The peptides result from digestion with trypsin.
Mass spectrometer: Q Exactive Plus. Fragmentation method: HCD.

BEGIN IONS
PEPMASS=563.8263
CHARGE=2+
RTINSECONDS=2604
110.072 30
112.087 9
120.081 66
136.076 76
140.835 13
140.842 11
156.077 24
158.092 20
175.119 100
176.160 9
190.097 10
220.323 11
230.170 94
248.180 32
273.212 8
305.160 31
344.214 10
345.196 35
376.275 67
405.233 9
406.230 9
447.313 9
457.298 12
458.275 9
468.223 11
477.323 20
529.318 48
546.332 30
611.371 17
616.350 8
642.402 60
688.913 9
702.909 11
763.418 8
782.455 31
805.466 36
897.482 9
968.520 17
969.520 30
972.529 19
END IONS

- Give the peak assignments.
  175.119 y1; 782.455 y6; 345.196 b1; 529.318 b3; 642.402 b4; 805.466 b5; 158.092 y1-NH3; 305.160 y2-NH3; 468.223 y3-NH3; 112.087 imm(R-NH3); 120.081 imm(F); 136.076 imm(Y); 230.170 whole tag

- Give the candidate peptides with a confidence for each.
  [TMT6plex]-DLAIYFR - 0.99

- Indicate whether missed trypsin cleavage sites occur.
  None were missed.